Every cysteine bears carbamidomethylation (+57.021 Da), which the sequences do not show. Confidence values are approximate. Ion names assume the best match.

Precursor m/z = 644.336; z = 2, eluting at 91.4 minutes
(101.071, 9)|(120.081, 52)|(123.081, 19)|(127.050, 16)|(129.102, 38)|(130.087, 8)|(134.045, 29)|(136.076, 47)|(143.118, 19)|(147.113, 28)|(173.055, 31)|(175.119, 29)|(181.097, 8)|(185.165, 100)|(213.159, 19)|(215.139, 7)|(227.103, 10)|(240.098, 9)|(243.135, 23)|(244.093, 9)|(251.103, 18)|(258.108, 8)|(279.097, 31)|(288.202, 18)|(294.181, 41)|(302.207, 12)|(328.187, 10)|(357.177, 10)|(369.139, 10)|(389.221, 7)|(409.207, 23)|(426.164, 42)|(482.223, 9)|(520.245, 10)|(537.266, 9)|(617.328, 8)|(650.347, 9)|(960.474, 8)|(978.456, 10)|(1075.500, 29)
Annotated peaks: 101.07 -> imm. Q, 120.08 -> imm. F, 129.10 -> y1-H2O+, 130.09 -> y1-NH3+, 136.08 -> imm. Y, 147.11 -> y1+, 185.17 -> a2+, 213.16 -> b2+, 244.09 -> int(QD), 251.10 -> int(DY-CO), 279.10 -> int(DY), 294.18 -> y2+, 328.19 -> b3+, 357.18 -> int(LQD), 409.21 -> y3+, 426.16 -> int(DYF), 520.25 -> y4-NH3+, 537.27 -> y4+, 650.35 -> y5+, 960.47 -> y7+, 1075.50 -> y8+
Hits:
#1 LVDYFLQDFK, probability 99%
Mods: none
Formula: C63H90N12O17
Theoretical neutral mass: 1286.6547 Da
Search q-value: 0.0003
From protein: Protein heat shock protein Hsp70 (HSP70A, B7FQ84)
Protein positions: 238-247
Neutral mass: 1286.657 Da

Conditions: Organism: Phaeodactylum tricornutum. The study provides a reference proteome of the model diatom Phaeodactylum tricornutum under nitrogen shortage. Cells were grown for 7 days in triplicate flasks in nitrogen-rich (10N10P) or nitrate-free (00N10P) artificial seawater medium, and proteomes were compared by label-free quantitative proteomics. Conditions of this sample: strain: Pt1 CCMP2561; material: cells; time: 7 days. The digesting enzyme was trypsin. Mass spectrometer: Q Exactive HF. Fragmentation method: HCD.